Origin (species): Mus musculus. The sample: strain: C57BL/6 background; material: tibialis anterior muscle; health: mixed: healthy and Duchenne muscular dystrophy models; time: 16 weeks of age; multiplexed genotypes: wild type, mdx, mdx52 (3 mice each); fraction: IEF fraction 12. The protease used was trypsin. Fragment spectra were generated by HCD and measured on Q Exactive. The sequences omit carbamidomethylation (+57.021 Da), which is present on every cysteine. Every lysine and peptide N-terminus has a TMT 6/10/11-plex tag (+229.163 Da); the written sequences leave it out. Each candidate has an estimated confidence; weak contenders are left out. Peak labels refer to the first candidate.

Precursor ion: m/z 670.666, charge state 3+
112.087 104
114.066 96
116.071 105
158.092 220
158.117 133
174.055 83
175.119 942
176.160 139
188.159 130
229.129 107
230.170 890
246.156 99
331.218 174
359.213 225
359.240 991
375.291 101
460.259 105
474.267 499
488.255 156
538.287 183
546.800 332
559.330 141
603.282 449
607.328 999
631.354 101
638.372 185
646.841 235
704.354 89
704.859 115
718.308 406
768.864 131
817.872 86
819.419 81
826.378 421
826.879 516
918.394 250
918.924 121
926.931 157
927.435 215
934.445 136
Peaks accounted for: 112.087 imm. R-NH3, 158.092 y1-NH3, 175.119 y1, 229.129 y2-NH3, 230.170 tag ion, 246.156 y2, 331.218 a1, 359.213 b1, 359.240 y3, 460.259 a2, 474.267 y4, 488.255 b2, 538.287 b5 2+, 603.282 b3, 646.841 y8 2+, 704.354 y9 2+, 704.859 y9 2+ isotope, 718.308 b4, 768.864 b8 2+, 817.872 b9-NH3 2+, 819.419 int. DKW[+31.9898]Q, 826.378 b9 2+, 826.879 b9 2+ isotope, 918.394 y7-NH3
Sequence: EEDDKW[+31.9898]QDDLAR, probability 85% / something unlisted, probability 15%
Molecular formula: C79[13C]8H134N20[15N]2O32
Theoretical neutral mass: 2008.9744 Da
Source protein: LIM and calponin homology domains-containing protein 1 (Limch1, Q3UH68)
Protein positions: 359-370
Protein's organism: Mus musculus
Measured neutral mass: 2008.976 Da
Residues the ladder does not order: W6-D8